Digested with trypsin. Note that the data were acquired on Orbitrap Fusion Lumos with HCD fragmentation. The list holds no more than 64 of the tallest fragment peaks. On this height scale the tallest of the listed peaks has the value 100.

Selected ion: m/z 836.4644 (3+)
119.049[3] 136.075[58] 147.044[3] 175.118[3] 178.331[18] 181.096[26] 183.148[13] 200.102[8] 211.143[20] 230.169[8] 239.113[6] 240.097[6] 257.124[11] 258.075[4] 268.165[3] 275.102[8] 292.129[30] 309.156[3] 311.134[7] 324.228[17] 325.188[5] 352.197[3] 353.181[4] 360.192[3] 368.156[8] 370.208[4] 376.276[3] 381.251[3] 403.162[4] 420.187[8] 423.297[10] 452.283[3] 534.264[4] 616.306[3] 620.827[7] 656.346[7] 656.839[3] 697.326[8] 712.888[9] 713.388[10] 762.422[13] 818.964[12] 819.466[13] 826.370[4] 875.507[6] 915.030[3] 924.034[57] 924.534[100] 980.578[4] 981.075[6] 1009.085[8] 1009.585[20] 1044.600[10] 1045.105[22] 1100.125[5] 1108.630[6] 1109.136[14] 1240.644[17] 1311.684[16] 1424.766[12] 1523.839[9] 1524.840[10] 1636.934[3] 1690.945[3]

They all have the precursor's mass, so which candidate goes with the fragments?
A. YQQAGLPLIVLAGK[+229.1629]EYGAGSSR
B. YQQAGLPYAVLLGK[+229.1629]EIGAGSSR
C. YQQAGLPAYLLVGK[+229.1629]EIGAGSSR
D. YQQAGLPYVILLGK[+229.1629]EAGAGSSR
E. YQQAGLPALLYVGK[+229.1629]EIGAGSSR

The answer is A. Matching the b and y ions to the spectrum gives 22 for A, 10 for B, 10 for C, 10 for D and 10 for E.

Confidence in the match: 99%
Ion assignments:
136.075 → immonium Y
175.118 → y1
183.148 → internal LP-CO
200.102 → internal QA
211.143 → internal LP
230.169 → cleaved tag
257.124 → internal QQ
268.165 → internal GLP
275.102 → b2-NH3
292.129 → b2
324.228 → internal LPL
370.208 → internal QAGL
381.251 → internal GLPL
403.162 → b3-NH3
420.187 → b3
423.297 → internal PLIV
534.264 → y6
620.827 → y10^2
656.346 → y11^2
697.326 → y7
712.888 → y12^2
713.388 → y12^2 M+1
762.422 → y13^2
818.964 → y14^2
819.466 → y14^2 M+1
826.370 → y8
875.507 → y15^2
915.030 → y16-H2O^2
924.034 → y16^2
924.534 → y16^2 M+1
980.578 → y17^2
981.075 → y17^2 M+1
1009.085 → y18^2
1044.600 → y19^2
1045.105 → y19^2 M+1
1100.125 → y20-NH3^2
1108.630 → y20^2
1109.136 → y20^2 M+1
1240.644 → y10
1311.684 → y11
1424.766 → y12
1523.839 → y13
1524.840 → y13 M+1
1636.934 → y14